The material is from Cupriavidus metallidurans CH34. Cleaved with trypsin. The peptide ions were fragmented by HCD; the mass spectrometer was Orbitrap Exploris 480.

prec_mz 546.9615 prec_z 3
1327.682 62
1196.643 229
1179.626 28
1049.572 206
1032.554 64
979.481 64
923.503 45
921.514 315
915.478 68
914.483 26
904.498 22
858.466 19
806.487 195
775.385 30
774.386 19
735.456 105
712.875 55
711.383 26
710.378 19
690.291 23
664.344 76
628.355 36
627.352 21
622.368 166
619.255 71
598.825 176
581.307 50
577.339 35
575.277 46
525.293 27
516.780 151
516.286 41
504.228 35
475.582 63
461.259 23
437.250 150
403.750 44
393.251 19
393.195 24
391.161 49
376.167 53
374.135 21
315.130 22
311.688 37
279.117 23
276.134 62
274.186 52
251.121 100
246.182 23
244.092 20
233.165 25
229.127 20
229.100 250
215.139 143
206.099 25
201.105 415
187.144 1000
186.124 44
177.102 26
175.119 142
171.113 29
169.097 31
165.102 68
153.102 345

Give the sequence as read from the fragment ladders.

For precursor m/z 546.9615 and charge 3+: neutral mass 1637.863 Da.

We read the y series from the C-terminus, starting from water plus a proton (19.018):
y1 175.119: +156.101 = R
y2 274.186: +99.067 = V
y3 437.250: +163.064 = Y
y4 622.368: +185.118 = K(+57.02)
y5 735.456: +113.088 = L/I
y6 806.487: +71.031 = A
y7 921.514: +115.027 = D
y8 1049.572: +128.058 = Q
y9 1196.643: +147.071 = F
y10 1327.682: +131.039 = M
Delta (MH+ - last y): 311.19 = a gap that this step does not resolve

Reading, N- to C-terminus: (311.19 Da)MFQDALK[Carbamidomethyl]YVR (unresolved stretches are given as masses). Any L could be I.

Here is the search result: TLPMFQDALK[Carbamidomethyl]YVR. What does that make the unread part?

TLP weighs 311.185, for the gap of 311.19.
The peptide's calculated mass is 1637.860 Da.

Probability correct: 90%
Peak identities: 175.119 -> y_1; 187.144 -> a_2; 201.105 -> int(PM-28); 215.139 -> b_2; 229.100 -> int(PM); 244.092 -> int(QD); 251.121 -> int(MF-28); 274.186 -> y_2; 276.134 -> int(FQ); 279.117 -> int(MF); 311.688 -> y_4^2; 315.130 -> int(QDA); 376.167 -> int(PMF); 391.161 -> int(FQD); 403.750 -> y_6^2; 437.250 -> y_3; 461.259 -> y_7^2; 475.582 -> y_11^3; 504.228 -> int(PMFQ); 516.286 -> y_8-18^2; 516.780 -> y_8-17^2; 525.293 -> y_8^2; 598.825 -> y_9^2; 619.255 -> int(PMFQD); 622.368 -> y_4; 664.344 -> y_10^2; 690.291 -> int(PMFQDA); 712.875 -> y_11^2; 735.456 -> y_5; 806.487 -> y_6; 921.514 -> y_7; 1032.554 -> y_8-17; 1049.572 -> y_8; 1179.626 -> y_9-17; 1196.643 -> y_9; 1327.682 -> y_10